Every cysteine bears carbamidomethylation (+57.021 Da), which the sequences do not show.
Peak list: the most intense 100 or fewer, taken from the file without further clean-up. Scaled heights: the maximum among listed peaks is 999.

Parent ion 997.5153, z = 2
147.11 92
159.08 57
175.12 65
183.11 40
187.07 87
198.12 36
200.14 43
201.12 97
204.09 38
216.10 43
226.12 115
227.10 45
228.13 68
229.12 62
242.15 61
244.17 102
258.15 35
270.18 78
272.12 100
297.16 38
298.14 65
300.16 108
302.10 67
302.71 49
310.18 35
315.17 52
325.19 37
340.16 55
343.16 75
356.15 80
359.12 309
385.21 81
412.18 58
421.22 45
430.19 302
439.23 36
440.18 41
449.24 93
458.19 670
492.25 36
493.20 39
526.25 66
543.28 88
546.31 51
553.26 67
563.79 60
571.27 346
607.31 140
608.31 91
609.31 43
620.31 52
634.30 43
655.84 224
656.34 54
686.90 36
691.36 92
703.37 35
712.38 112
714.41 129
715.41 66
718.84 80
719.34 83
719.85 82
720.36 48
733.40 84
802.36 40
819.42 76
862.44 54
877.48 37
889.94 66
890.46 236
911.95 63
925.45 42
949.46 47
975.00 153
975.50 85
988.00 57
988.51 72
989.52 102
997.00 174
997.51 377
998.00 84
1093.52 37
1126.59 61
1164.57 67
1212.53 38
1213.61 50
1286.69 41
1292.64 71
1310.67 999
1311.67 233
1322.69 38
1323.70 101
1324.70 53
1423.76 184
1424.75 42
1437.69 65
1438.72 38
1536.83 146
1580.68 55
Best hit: DADGVIIPSHVAQLESGSAK (confidence 99%)
Molecular formula: C85H140N24O31 | Source protein: Calponin-homology (CH) domain-containing protein (fln-2, D0VWL6) | Residues the ladder does not order: D1-A2, L14-E15, S16-A19
Matched peaks: 147.11 is y(1) | 159.08 is a(2) | 187.07 is b(2) | 200.14 is y(2)-H2O | 201.12 is y(2)-NH3 | 216.10 is int GSA | 242.15 is int QL | 270.18 is int GVI | 272.12 is int DGV | 302.10 is b(3) | 343.16 is int ADGV | 359.12 is b(4) | 385.21 is int DGVI | 421.22 is int PSHV | 430.19 is a(5) | 440.18 is b(5)-H2O | 449.24 is y(5) | 458.19 is b(5) | 543.28 is a(6) | 553.26 is b(6)-H2O | 563.79 is y(11)++ | 571.27 is b(6) | 607.31 is y(12)++ | 620.31 is int PSHVAQ | 655.84 is y(13)++ | 656.34 is y(13)++ iso1 | 691.36 is y(7) | 703.37 is y(14)-H2O++ | 712.38 is y(14)++ | 819.42 is y(8) | 890.46 is y(9) | 988.51 is p-H2O++ | 989.52 is y(10) | 997.51 is p++ | 998.00 is p++ iso1 | 1126.59 is y(11) | 1213.61 is y(12) | 1292.64 is y(13)-H2O | 1310.67 is y(13) | 1311.67 is y(13) iso1 | 1423.76 is y(14) | 1424.75 is y(14) iso1 | 1536.83 is y(15)

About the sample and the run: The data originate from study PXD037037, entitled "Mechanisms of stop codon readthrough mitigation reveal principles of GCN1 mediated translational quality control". Species listed for the study: Caenorhabditis elegans and Homo sapiens. Proteins were proteolysed with trypsin. Precursors were fragmented using HCD; instrument: Q Exactive HF.